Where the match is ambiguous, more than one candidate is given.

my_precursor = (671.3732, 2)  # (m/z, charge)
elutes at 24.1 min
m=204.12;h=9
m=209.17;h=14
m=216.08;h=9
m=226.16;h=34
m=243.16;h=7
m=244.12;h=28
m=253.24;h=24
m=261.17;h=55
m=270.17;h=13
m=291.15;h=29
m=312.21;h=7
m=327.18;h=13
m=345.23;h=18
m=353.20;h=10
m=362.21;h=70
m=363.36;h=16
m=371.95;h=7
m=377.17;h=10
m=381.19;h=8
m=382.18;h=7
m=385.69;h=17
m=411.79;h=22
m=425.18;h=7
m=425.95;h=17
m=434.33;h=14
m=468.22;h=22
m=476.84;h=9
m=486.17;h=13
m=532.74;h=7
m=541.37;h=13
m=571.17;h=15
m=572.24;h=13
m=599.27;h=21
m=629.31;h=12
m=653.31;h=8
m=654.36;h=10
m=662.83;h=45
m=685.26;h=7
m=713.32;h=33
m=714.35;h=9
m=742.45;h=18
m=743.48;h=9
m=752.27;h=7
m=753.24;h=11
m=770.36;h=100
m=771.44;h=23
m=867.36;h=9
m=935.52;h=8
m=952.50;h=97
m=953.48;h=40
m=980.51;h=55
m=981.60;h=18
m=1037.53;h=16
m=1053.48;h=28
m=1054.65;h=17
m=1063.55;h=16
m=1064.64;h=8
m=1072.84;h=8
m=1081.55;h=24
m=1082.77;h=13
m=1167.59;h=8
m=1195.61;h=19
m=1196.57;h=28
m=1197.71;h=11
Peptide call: IRESINGPITNK
How sure: fairly high
Monoisotopic mass: 1340.7412 Da
Mass error: -7.0 ppm
Share of listed intensity explained: 49%
Backbone bonds with an ion: 9 of 11
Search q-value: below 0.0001
Source protein: Uncharacterized protein YfmG (yfmG, O34722)
Explained peaks:
m=204.12;h=9 = ?
m=209.17;h=14 = ?
m=216.08;h=9 = ?
m=226.16;h=34 = ?
m=243.16;h=7 = y2-H2O+
m=244.12;h=28 = y2-NH3+
m=253.24;h=24 = ?
m=261.17;h=55 = y2+
m=270.17;h=13 = b2+
m=291.15;h=29 = ?
m=312.21;h=7 = ?
m=327.18;h=13 = ?
m=345.23;h=18 = ?
m=353.20;h=10 = ?
m=362.21;h=70 = y3+
m=363.36;h=16 = y3+ iso1
m=371.95;h=7 = ?
m=377.17;h=10 = ?
m=381.19;h=8 = b3-H2O+
m=382.18;h=7 = ?
m=385.69;h=17 = b7++
m=411.79;h=22 = ?
m=425.18;h=7 = b8-H2O++
m=425.95;h=17 = ?
m=434.33;h=14 = b8++
m=468.22;h=22 = b4-H2O+
m=476.84;h=9 = ?
m=486.17;h=13 = b4+
m=532.74;h=7 = ?
m=541.37;h=13 = b10++
m=571.17;h=15 = ?
m=572.24;h=13 = ?
m=599.27;h=21 = b5+
m=629.31;h=12 = y6+
m=653.31;h=8 = ?
m=654.36;h=10 = ?
m=662.83;h=45 = ?
m=685.26;h=7 = ?
m=713.32;h=33 = b6+
m=714.35;h=9 = b6+ iso1
m=742.45;h=18 = ?
m=743.48;h=9 = ?
m=752.27;h=7 = b7-H2O+
m=753.24;h=11 = ?
m=770.36;h=100 = b7+
m=771.44;h=23 = b7+ iso1
m=867.36;h=9 = b8+
m=935.52;h=8 = ?
m=952.50;h=97 = ?
m=953.48;h=40 = ?
m=980.51;h=55 = b9+
m=981.60;h=18 = b9+ iso1
m=1037.53;h=16 = ?
m=1053.48;h=28 = ?
m=1054.65;h=17 = ?
m=1063.55;h=16 = b10-H2O+
m=1064.64;h=8 = ?
m=1072.84;h=8 = ?
m=1081.55;h=24 = b10+
m=1082.77;h=13 = ?
m=1167.59;h=8 = a11+
m=1195.61;h=19 = b11+
m=1196.57;h=28 = ?
m=1197.71;h=11 = ?

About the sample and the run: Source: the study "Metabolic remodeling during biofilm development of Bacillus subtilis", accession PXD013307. This sample is of Bacillus subtilis subsp. subtilis NCIB 3610 = ATCC 6051 = DSM 10 origin. Conditions of this sample: strain: NCIB 3610; material: pellicle biofilm cells; time: 28 h. Digestion protease: trypsin. Fragmentation technique: HCD. Fragment m/z values are accurate only to about 0.5.